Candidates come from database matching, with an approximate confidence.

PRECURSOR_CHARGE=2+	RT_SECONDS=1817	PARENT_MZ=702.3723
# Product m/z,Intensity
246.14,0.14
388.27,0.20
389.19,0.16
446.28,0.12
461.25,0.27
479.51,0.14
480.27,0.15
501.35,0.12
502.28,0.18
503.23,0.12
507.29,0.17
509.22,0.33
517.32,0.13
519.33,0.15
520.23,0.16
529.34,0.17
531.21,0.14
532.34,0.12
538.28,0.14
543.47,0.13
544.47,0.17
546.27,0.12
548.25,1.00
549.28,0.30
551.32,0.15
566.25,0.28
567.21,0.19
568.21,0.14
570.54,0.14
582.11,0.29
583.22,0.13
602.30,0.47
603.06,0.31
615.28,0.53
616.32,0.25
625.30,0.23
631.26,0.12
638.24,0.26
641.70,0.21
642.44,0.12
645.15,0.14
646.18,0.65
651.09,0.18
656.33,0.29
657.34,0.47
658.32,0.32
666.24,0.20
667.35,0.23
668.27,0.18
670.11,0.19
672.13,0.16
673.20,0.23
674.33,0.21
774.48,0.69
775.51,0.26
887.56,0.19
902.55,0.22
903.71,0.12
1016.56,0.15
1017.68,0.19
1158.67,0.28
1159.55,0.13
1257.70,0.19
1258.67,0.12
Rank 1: LSADDKSAVEAAVK (99%)
Calculated mass: 1402.7304 Da | Mass error: -0.2 ppm | Backbone bonds with an ion: 8 of 13 | Protein match: Glucose-regulated protein 78 (TCDM_08367, V5BCB8) | Position in protein: 584-597 | Organism: Trypanosoma cruzi | Residues whose order the peaks leave open: S2-D4, S7-V9
Peaks accounted for: 246.14 y2, 388.27 y4, 517.32 y5, 774.48 y8, 902.55 y9, 1017.68 y10, 646.18 y13²⁺, 502.28 b5, 887.56 b9, 1016.56 b10, 1158.67 b12, 1257.70 b13, 509.22 y10²⁺ or b10²⁺, 602.30 y12²⁺ or a6, 775.51 y8 isotope, 903.71 y9 isotope, 1159.55 b12 isotope, 1258.67 b13 isotope

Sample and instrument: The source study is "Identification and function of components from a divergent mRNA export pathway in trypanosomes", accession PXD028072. Source organism: Trypanosoma cruzi Dm28c. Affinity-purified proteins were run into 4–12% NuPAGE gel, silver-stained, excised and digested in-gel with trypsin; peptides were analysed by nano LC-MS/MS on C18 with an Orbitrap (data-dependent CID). The sample: strain: Dm28c; genotype: wild type. The enzyme used for digestion was trypsin. Instrument used: LTQ Orbitrap XL ETD. MS2 resolution: low (0.5 m/z tolerance).